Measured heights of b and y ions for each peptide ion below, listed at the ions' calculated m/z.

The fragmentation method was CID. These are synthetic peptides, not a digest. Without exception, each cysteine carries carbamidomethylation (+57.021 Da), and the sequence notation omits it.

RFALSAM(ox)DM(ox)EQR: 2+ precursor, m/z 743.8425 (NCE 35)
```text
	303.178 = 43 = y2
	304.177 = 5 = b2
	375.214 = 2 = b3
	397.205 = 4 = b7^2
	432.220 = 2 = y3
	454.718 = 2 = b8^2
	488.298 = 7 = b4
	500.197 = 4 = y8^2
	528.236 = 2 = b9^2
	575.330 = 5 = b5
	579.255 = 95 = y4
	592.258 = 1 = y10^2
	646.367 = 8 = b6
	665.792 = 6 = y11^2
	694.282 = 9 = y5
	793.403 = 3 = b7
	841.318 = 1 = y6
	908.429 = 100 = b8
	912.355 = 3 = y7
	999.387 = 2 = y8
	1055.465 = 3 = b9
	1112.471 = 2 = y9
	1183.508 = 3 = y10
	1184.507 = 45 = b10
	1312.566 = 9 = b11
	1330.577 = 8 = y11
```

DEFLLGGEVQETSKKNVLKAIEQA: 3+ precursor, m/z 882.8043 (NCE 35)
```text
	330.190 = 1 = y6^2
	347.156 = 2 = y3
	392.145 = 12 = b3
	436.266 = 1 = y8^2
	460.240 = 2 = y4
	493.287 = 1 = y9^2
	505.229 = 8 = b4
	531.277 = 1 = y5
	557.335 = 1 = y10^2
	618.313 = 4 = b5
	621.382 = 1 = y11^2
	659.372 = 2 = y6
	664.898 = 1 = y12^2
	675.335 = 1 = b6
	715.422 = 2 = y13^2
	732.356 = 1 = b7
	767.375 = 1 = b14^2
	772.456 = 4 = y7
	779.944 = 2 = y14^2
	831.423 = 1 = b15^2
	843.973 = 7 = y15^2
	861.399 = 6 = b8
	871.525 = 2 = y8
	888.444 = 1 = b16^2
	893.507 = 3 = y16^2
	937.978 = 2 = b17^2
	958.028 = 2 = y17^2
	960.467 = 2 = b9
	985.568 = 4 = y9
	986.539 = 20 = y18^2
	994.520 = 1 = b18^2
	1015.050 = 100 = y19^2
	1058.568 = 3 = b19^2
	1071.592 = 58 = y20^2
	1088.526 = 1 = b10
	1113.663 = 2 = y10
	1128.134 = 19 = y21^2
	1150.628 = 8 = b21^2
	1201.668 = 8 = y22^2
	1215.150 = 5 = b22^2
	1217.568 = 1 = b11
	1241.758 = 1 = y11
	1318.616 = 1 = b12
	1328.790 = 1 = y12
	1405.648 = 1 = b13
	1429.837 = 1 = y13
	1533.743 = 1 = b14
	1558.880 = 1 = y14
	1661.838 = 1 = b15
	1686.938 = 1 = y15
	1786.007 = 1 = y16
```

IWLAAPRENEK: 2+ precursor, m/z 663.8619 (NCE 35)
```text
	276.155 = 8 = y2
	300.171 = 62 = b2
	338.175 = 1 = y5^2
	386.701 = 4 = y6^2
	390.198 = 17 = y3
	413.255 = 30 = b3
	422.220 = 8 = y7^2
	457.738 = 15 = y8^2
	469.266 = 11 = b8^2
	484.292 = 17 = b4
	514.280 = 67 = y9^2
	519.241 = 3 = y4
	526.288 = 7 = b9^2
	555.329 = 20 = b5
	590.809 = 16 = b10^2
	607.320 = 67 = y10^2
	652.382 = 7 = b6
	675.342 = 2 = y5
	772.395 = 87 = y6
	808.483 = 4 = b7
	843.432 = 60 = y7
	914.469 = 100 = y8
	937.525 = 12 = b8
	1027.553 = 87 = y9
	1051.568 = 9 = b9
	1180.611 = 21 = b10
	1213.632 = 2 = y10
```

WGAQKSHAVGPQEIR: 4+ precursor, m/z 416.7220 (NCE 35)
```text
	144.605 = 1 = y2^2
	175.119 = 24 = y1
	209.126 = 1 = y3^2
	244.108 = 3 = b2
	273.156 = 1 = y4^2
	286.153 = 1 = b5^2
	288.203 = 100 = y2
	289.480 = 15 = b8^3
	315.145 = 3 = b3
	321.682 = 9 = y5^2
	322.503 = 4 = b9^3
	341.510 = 24 = b10^3
	350.193 = 7 = y6^2
	365.196 = 3 = y10^3
	373.861 = 19 = b11^3
	398.198 = 25 = b7^2
	417.246 = 1 = y3
	433.717 = 3 = b8^2
	435.246 = 1 = y8^2
	443.204 = 4 = b4
	450.581 = 3 = y12^3
	459.562 = 44 = b13^3
	474.260 = 2 = y13^3
	483.251 = 21 = b9^2
	493.267 = 10 = y14^3
	497.256 = 3 = b14^3
	503.775 = 37 = y9^2
	511.762 = 53 = b10^2
	545.304 = 10 = y4
	547.291 = 4 = y10^2
	560.288 = 43 = b11^2
	571.299 = 3 = b5
	611.339 = 1 = y11^2
	624.318 = 23 = b12^2
	642.357 = 1 = y5
	658.331 = 2 = b6
	675.368 = 1 = y12^2
	688.839 = 5 = b13^2
	699.378 = 1 = y6
	710.886 = 1 = y13^2
	745.381 = 1 = b14^2
	795.390 = 1 = b7
	866.427 = 1 = b8
	965.495 = 1 = b9
	1006.543 = 1 = y9
```

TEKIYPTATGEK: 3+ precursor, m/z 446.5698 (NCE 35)
```text
	147.113 = 5 = y1
	217.616 = 1 = y4^2
	231.098 = 22 = b2
	253.134 = 5 = y5^2
	276.155 = 1 = y2
	318.174 = 26 = b5^2
	333.177 = 17 = y3
	352.185 = 100 = y7^2
	359.193 = 3 = b3
	366.700 = 23 = b6^2
	417.224 = 59 = b7^2
	472.277 = 10 = b4
	490.258 = 2 = y9^2
	503.266 = 8 = b9^2
	505.262 = 39 = y5
	531.777 = 1 = b10^2
	554.306 = 38 = y10^2
	596.298 = 5 = b11^2
	606.309 = 21 = y6
	618.827 = 3 = y11^2
	635.340 = 56 = b5
	703.362 = 24 = y7
	732.393 = 1 = b6
	833.440 = 5 = b7
	866.425 = 1 = y8
	904.477 = 1 = b8
```

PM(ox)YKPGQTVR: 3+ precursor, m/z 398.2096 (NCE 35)
```text
	175.119 = 9 = y1
	188.121 = 1 = y3^2
	245.095 = 26 = b2
	252.150 = 2 = y4^2
	268.630 = 2 = b4^2
	274.187 = 5 = y2
	317.157 = 8 = b5^2
	329.188 = 32 = y6^2
	345.668 = 10 = b6^2
	375.235 = 30 = y3
	408.159 = 6 = b3
	409.697 = 4 = b7^2
	460.221 = 2 = b8^2
	474.767 = 92 = y8^2
	503.294 = 16 = y4
	509.755 = 6 = b9^2
	536.254 = 7 = b4
	548.284 = 100 = y9^2
	560.315 = 12 = y5
	657.368 = 84 = y6
	690.328 = 1 = b6
	785.463 = 2 = y7
	818.387 = 1 = b7
	919.434 = 1 = b8
```

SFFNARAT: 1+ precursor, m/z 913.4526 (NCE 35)
```text
	347.204 = 2 = y3
	382.176 = 2 = b3
	418.241 = 4 = y4
	496.219 = 3 = b4
	532.284 = 8 = y5
	567.256 = 17 = b5
	679.352 = 5 = y6
	723.357 = 100 = b6
	794.394 = 45 = b7
	826.421 = 3 = y7
```

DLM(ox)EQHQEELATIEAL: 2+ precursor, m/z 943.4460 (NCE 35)
```text
	332.182 = 3 = y3
	376.154 = 1 = b3
	445.266 = 4 = y4
	505.196 = 1 = b4
	514.211 = 1 = b8^2
	546.313 = 8 = y5
	578.732 = 2 = b9^2
	617.350 = 9 = y6
	627.322 = 2 = y11^2
	633.255 = 2 = b5
	635.274 = 6 = b10^2
	670.793 = 5 = b11^2
	691.352 = 1 = y12^2
	721.317 = 21 = b12^2
	730.435 = 4 = y7
	755.873 = 6 = y13^2
	770.314 = 19 = b6
	777.859 = 11 = b13^2
	829.391 = 9 = y14^2
	842.380 = 60 = b14^2
	859.477 = 5 = y8
	877.899 = 100 = b15^2
	885.933 = 21 = y15^2
	898.372 = 6 = b7
	988.520 = 1 = y9
	1027.415 = 4 = b8
	1156.458 = 8 = b9
	1253.637 = 1 = y11
	1269.542 = 16 = b10
	1340.579 = 30 = b11
	1381.696 = 1 = y12
	1441.626 = 9 = b12
	1510.738 = 1 = y13
	1554.710 = 7 = b13
```

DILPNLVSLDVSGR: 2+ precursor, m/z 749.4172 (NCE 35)
```text
	229.118 = 3 = b2
	232.140 = 1 = y2
	319.172 = 3 = y3
	342.202 = 7 = b3
	418.241 = 3 = y4
	439.255 = 1 = b4
	530.293 = 1 = y10^2
	533.268 = 7 = y5
	553.298 = 1 = b5
	578.820 = 100 = y11^2
	635.362 = 37 = y12^2
	646.352 = 4 = y6
	666.382 = 9 = b6
	691.904 = 1 = y13^2
	733.384 = 28 = y7
	765.451 = 9 = b7
	832.452 = 16 = y8
	852.483 = 2 = b8
	945.536 = 3 = y9
	965.567 = 3 = b9
	1059.579 = 2 = y10
	1080.594 = 1 = b10
	1156.632 = 42 = y11
	1179.662 = 2 = b11
	1266.694 = 1 = b12
	1269.716 = 2 = y12
	1323.715 = 1 = b13
```

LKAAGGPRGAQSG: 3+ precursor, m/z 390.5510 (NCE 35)
```text
	157.115 = 1 = b3^2
	163.071 = 9 = y2
	221.145 = 1 = b5^2
	242.186 = 2 = b2
	249.655 = 1 = b6^2
	291.130 = 1 = y3
	313.223 = 4 = b3
	336.675 = 2 = y7^2
	362.167 = 1 = y4
	365.186 = 1 = y8^2
	384.261 = 100 = b4
	404.743 = 1 = b9^2
	419.188 = 1 = y5
	429.215 = 1 = y10^2
	440.262 = 3 = b10^2
	441.282 = 1 = b5
	464.733 = 1 = y11^2
	498.303 = 1 = b6
	504.291 = 71 = b11^2
	547.807 = 19 = b12^2
	786.385 = 1 = y9
	808.479 = 1 = b9
	879.516 = 1 = b10
```

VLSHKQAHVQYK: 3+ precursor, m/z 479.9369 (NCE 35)
```text
	147.113 = 1 = y1
	213.160 = 5 = b2
	219.129 = 1 = b4^2
	269.155 = 1 = y4^2
	283.176 = 1 = b5^2
	300.192 = 1 = b3
	310.176 = 2 = y2
	337.685 = 2 = y5^2
	347.206 = 1 = b6^2
	373.203 = 1 = y6^2
	382.724 = 1 = b7^2
	437.233 = 6 = y7^2
	437.251 = 6 = b4
	438.235 = 3 = y3
	451.254 = 11 = b8^2
	501.280 = 7 = y8^2
	537.303 = 5 = y4
	564.817 = 3 = b10^2
	565.346 = 3 = b5
	569.809 = 17 = y9^2
	613.325 = 100 = y10^2
	646.349 = 12 = b11^2
	669.867 = 17 = y11^2
	674.362 = 3 = y5
	693.404 = 1 = b6
	745.399 = 2 = y6
	764.441 = 1 = b7
	873.458 = 2 = y7
	901.500 = 1 = b8
	1000.569 = 1 = b9
	1001.553 = 2 = y8
```

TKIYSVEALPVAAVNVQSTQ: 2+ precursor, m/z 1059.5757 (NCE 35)
```text
	335.156 = 1 = y3
	343.234 = 3 = b3
	463.215 = 3 = y4
	506.297 = 5 = b4
	562.283 = 1 = y5
	593.329 = 3 = b5
	601.345 = 3 = b11^2
	676.326 = 8 = y6
	692.398 = 4 = b6
	775.394 = 7 = y7
	821.440 = 8 = b7
	828.472 = 4 = b16^2
	846.432 = 8 = y8
	892.477 = 18 = b8
	892.501 = 18 = b17^2
	917.469 = 10 = y9
	986.541 = 9 = b19^2
	1005.562 = 100 = b9
	1009.052 = 2 = y19^2
	1016.537 = 6 = y10
	1102.614 = 2 = b10
	1113.590 = 90 = y11
	1201.683 = 14 = b11
	1226.674 = 12 = y12
	1272.720 = 14 = b12
	1297.711 = 6 = y13
	1343.757 = 8 = b13
	1442.825 = 12 = b14
	1525.822 = 3 = y15
	1556.868 = 3 = b15
	1612.854 = 3 = y16
	1655.937 = 5 = b16
	1775.917 = 1 = y17
	1783.995 = 3 = b17
```